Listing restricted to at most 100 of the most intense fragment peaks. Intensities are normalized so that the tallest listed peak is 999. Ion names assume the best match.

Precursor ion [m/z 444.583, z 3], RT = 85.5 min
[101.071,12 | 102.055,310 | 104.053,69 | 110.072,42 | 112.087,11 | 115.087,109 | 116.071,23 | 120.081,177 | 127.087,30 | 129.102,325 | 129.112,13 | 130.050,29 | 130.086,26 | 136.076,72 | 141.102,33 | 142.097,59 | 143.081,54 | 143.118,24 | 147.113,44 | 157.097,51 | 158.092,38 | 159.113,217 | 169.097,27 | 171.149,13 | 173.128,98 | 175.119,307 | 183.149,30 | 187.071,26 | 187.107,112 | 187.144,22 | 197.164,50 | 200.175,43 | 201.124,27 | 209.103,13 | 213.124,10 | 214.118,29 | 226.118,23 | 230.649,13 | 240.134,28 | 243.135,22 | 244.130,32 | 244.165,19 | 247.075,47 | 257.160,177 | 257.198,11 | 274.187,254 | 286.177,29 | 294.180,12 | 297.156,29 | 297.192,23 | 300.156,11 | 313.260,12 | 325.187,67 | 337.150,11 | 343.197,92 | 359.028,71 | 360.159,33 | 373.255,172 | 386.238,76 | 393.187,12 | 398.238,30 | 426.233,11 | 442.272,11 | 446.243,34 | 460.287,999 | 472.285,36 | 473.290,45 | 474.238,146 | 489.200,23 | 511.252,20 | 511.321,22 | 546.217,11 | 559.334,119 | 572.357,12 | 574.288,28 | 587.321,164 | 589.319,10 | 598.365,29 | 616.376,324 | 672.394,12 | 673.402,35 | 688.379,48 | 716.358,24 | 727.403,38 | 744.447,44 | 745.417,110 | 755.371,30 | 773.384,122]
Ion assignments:
- y1, 175.119
- y2, 274.187
- y3, 373.255
- y4, 460.287
- y4^2+, 230.649
- y6, 616.376
- y7, 745.417
- b3, 343.197
- b4, 474.238
- b5, 587.321
- b6, 716.358
- b7, 773.384
- y1-17, 158.092
- y2-17, 257.160
- y4-18, 442.272
- y6-18, 598.365
- y7-18, 727.403
- b3-18, 325.187
- b7-18, 755.371
- a2, 200.175
- a4, 446.243
- int. GV-28, 129.102
- int. GV, 157.097
- int. VS-28, 159.113
- int. VS-18, 169.097
- int. EG, 187.071
- int. VS, 187.107
- int. GVS-18, 226.118
- int. LE, 243.135
- int. GVS, 244.130
- int. DM, 247.075
- int. VSV, 286.177
- int. LEG, 300.156
- int. DML, 360.159
- int. DMLE, 489.200
- immonium E, 102.055
- immonium M, 104.053
- immonium R-17, 112.087
- immonium R, 129.112
Proposed peptide: KVDMLEGVSVVR - 0.98
Modifications: none; Chemical formula: C57H102N16O18S; Monoisotopic mass: 1330.7279 Da; Cleavages seen: 9 of 11; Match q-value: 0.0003; Observed mass: 1330.727 Da; Residues the ladder does not order: K1-D3

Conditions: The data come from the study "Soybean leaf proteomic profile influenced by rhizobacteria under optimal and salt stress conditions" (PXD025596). Organism: Glycine max. Conditions of this sample: material: leaf; setting: growth chamber, vermiculite; time: 28 days after planting. The protease here was trypsin. The peptides were measured on Q Exactive HF.